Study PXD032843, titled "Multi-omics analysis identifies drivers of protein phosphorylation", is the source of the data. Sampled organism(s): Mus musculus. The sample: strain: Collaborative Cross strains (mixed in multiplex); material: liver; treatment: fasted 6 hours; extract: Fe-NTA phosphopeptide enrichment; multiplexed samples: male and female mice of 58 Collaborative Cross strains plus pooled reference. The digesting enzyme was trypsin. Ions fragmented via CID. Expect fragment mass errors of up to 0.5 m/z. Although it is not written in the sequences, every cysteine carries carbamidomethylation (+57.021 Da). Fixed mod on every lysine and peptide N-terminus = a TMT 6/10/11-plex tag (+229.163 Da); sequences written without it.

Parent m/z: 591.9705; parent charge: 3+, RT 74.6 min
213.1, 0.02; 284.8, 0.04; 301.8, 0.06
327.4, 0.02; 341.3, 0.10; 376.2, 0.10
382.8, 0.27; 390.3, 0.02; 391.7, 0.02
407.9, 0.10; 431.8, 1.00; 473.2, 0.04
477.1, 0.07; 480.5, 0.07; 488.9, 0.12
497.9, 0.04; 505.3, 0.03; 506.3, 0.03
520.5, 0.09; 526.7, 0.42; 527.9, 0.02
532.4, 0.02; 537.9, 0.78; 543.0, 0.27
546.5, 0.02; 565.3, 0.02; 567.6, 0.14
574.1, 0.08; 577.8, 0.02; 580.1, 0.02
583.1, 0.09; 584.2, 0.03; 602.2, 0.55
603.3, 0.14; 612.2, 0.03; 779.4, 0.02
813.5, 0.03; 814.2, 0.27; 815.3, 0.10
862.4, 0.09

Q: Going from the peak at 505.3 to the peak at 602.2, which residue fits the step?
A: The peaks are 96.9 apart, matching proline (P) with residue mass 97.1.

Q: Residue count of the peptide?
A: Its length is 10 residues.

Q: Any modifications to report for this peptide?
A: Yes, this peptide carries phosphorylation on S3 and phosphorylation on T5.

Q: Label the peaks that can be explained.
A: {"y1 +K": 376.2, "y2 +E": 505.3, "y3 +P": 602.2, "y3^2": 301.8, "y5 +PD": 814.2, "y5^2": 407.9, "b4": 779.4, "b4^2": 390.3, "b3-98^2": 284.8, "b4-98^2": 341.3, "b5-98": 862.4, "b5-98^2": 431.8, "b7-98^2": 537.9, "b7-18^2": 577.8, "b6-18^2 or b6-17^2": 520.5, "y3 iso1": 603.3, "y5 iso1": 815.3}

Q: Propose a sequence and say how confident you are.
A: RLS[Phospho]LT[Phospho]PDPEK, almost certain, 99%

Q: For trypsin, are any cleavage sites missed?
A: Yes; the enzyme missed 1, after R1.

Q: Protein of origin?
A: FK506-binding protein 15 (Fkbp15, Q6P9Q6), residues 1089 to 1098.